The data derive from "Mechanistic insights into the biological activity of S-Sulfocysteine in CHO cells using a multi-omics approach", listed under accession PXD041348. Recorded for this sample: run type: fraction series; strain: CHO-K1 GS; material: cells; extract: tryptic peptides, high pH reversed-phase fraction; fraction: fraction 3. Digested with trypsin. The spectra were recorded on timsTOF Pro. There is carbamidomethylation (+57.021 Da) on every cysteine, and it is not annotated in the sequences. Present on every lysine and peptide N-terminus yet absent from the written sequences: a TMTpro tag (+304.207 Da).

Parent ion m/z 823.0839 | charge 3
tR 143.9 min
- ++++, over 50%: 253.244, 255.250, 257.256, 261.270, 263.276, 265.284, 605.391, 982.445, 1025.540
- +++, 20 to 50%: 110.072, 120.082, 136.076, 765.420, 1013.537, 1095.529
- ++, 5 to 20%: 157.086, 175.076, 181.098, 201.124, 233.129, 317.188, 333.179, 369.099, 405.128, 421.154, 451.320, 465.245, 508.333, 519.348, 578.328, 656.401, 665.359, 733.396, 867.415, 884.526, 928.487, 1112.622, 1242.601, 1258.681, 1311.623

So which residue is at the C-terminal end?
K (lysine).

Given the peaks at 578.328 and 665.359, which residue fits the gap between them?
They sit 87.031 apart, and that matches serine (S) (residue mass 87.032).

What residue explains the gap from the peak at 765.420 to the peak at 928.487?
The gap equals 163.067 and corresponds to tyrosine (Y), which has a residue mass of 163.063.

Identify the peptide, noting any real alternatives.
CISSDDLFSLPYCPGK 99%

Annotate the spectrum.
y1	451.320
y3	605.391
y4	765.420
y5	928.487
y6	1025.540
b1	465.245
b2	578.328
b3	665.359
b5	867.415
b6	982.445
b7	1095.529
b8	1242.601
b9-H2O	1311.623
int. PYC	421.154
F immonium	120.082
Y immonium	136.076